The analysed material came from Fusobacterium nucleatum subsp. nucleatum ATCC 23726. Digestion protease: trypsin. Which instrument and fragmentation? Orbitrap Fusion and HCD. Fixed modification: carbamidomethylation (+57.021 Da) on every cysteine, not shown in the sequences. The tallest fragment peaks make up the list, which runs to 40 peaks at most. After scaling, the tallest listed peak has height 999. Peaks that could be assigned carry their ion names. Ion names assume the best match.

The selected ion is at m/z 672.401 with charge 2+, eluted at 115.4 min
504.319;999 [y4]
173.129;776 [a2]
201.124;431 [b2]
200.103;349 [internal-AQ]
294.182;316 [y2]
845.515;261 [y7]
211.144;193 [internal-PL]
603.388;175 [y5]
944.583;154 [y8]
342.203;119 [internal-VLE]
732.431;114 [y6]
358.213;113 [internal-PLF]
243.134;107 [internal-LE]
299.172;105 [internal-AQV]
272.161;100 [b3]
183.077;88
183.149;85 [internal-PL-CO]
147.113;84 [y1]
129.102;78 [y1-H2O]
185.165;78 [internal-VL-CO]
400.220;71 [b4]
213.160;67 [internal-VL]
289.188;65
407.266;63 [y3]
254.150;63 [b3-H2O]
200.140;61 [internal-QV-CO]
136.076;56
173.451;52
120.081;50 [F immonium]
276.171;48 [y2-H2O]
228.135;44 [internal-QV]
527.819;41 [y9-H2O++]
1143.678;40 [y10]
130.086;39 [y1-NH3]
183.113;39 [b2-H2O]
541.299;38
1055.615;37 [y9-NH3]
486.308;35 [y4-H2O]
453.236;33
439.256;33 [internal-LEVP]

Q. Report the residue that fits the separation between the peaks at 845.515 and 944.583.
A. With a residue mass of 99.068, valine (V) matches the gap of 99.068.

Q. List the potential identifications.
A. SIAQVLEVPLFK (prob. 99%)